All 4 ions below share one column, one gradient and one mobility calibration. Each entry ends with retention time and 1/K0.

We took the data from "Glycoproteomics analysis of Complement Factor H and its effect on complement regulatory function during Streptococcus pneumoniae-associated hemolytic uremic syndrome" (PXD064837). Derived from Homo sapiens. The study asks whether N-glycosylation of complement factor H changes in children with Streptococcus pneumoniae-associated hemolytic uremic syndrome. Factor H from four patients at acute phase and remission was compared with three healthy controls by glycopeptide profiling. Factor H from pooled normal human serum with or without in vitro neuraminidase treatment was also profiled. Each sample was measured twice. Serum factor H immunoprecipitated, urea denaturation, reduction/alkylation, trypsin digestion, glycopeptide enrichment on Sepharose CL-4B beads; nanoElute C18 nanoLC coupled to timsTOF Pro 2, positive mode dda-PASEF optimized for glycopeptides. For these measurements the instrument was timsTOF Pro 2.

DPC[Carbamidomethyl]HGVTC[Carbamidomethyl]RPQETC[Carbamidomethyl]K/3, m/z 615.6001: 4.7 min, 1/K0 0.842
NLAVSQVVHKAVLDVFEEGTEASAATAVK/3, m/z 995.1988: 19.9 min, 1/K0 1.101
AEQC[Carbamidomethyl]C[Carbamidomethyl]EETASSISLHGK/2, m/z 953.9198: 7.6 min, 1/K0 1.134
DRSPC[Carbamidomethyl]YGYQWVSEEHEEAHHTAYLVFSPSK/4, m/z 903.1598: 13.7 min, 1/K0 1.031